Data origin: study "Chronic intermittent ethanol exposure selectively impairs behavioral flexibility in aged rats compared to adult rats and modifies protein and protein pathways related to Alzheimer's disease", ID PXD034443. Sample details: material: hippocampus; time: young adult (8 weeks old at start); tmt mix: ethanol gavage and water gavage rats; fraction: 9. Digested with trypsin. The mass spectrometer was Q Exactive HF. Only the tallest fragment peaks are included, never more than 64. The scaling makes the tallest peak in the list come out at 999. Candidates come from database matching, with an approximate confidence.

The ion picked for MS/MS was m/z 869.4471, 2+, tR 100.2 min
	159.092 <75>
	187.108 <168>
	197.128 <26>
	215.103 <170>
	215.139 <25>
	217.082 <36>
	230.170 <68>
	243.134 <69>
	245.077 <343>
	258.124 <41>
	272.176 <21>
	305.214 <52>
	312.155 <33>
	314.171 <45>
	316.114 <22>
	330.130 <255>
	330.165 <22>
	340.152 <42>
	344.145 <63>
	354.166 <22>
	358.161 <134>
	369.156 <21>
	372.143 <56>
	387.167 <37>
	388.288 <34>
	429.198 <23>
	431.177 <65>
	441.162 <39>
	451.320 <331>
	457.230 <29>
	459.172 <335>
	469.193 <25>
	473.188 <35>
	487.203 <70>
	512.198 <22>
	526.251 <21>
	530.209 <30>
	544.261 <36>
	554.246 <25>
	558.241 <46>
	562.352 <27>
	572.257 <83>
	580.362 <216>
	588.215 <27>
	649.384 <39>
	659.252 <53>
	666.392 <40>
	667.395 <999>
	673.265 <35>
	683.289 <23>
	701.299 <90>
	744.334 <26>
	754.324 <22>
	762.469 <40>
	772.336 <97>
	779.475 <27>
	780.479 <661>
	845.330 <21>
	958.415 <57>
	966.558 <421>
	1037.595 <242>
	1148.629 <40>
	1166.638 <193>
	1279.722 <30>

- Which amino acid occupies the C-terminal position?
  The residue is lysine (K).

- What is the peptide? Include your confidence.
  DVDEIEAWISEK(tmtpro)
P(correct): 99%
Other possibilities: n/a

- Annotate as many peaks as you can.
  y1 (451.320); y2 (580.362); y3 (667.395); y4 (780.479); y5 (966.558); y6 (1037.595); y7 (1166.638); y8 (1279.722); b2 (215.103); b3 (330.130); b4 (459.172); b5 (572.257); b6 (701.299); b7 (772.336); b8 (958.415); y2-H2O (562.352); y3-H2O (649.384); y4-H2O (762.469); y7-H2O (1148.629); b4-H2O (441.162); b5-H2O (554.246); b6-H2O (683.289); b7-H2O (754.324); a2 (187.108); a4 (431.177); a5 (544.261); internal-EI-CO (215.139); internal-SE (217.082); internal-EI (243.134); internal-DE (245.077); internal-AW (258.124); internal-ISE-H2O (312.155); internal-IEA (314.171); internal-ISE (330.165); internal-DEI-H2O (340.152); internal-VDE (344.145); internal-DEI (358.161); internal-EAW-H2O (369.156); internal-EAW (387.167); internal-VDEI (457.230); internal-DEIE (487.203); imm W (159.092); cleaved tag (305.214)

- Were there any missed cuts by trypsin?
  The peptide contains none.

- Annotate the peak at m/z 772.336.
  At m/z 772.336: b7, corresponding to the first 7 residues (DVDEIEA), charge 1+.